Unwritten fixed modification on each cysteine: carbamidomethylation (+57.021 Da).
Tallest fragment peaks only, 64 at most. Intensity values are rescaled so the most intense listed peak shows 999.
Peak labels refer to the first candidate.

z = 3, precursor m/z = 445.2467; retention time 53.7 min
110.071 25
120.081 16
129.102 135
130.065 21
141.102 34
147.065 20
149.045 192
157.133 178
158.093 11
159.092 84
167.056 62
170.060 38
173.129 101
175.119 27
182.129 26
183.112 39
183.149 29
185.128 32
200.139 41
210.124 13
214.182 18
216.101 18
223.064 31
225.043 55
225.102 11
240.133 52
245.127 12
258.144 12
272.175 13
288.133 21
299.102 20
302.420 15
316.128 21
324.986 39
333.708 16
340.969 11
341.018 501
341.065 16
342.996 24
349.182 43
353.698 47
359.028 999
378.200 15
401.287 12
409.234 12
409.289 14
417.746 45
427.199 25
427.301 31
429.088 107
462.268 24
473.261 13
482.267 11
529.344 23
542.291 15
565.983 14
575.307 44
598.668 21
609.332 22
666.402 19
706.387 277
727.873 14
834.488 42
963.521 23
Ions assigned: 175.119 (y1 +R) | 349.182 (y3 +SS) | 462.268 (y4 +I) | 609.332 (y5 +F) | 706.387 (y6 +P) | 353.698 (y6^2) | 834.488 (y7 +K) | 417.746 (y7^2) | 963.521 (y8 +E) | 482.267 (y8^2) | 575.307 (y9^2 +W) | 185.128 (b2 +AL) | 158.093 (y1-17) | 245.127 (y2-17) | 409.234 (y7-17^2) | 473.261 (y8-18^2) | 157.133 (a2) | 120.081 (imm. F) | 159.092 (imm. W)
Proposed sequence: ALWEKPFISSR
Conf.: secure, 99%
Not ruled out: -
Mods: none
Chemical formula: C63H96N16O16
Matched intensity: 24%
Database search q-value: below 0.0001
Protein match: Kallistatin (SERPINA4, P29622)
Order taken from the database: A1-L2

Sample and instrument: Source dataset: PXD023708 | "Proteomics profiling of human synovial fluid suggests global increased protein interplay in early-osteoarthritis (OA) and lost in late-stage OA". The sample is from Homo sapiens. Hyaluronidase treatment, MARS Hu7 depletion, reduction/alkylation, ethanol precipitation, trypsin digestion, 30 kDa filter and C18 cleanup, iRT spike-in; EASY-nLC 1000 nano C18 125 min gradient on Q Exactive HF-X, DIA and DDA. Sample conditions: material: synovial fluid; clinical group: knee osteoarthritis. The enzyme used for digestion was trypsin. MS instrument: Q Exactive HF-X | fragmentation: HCD.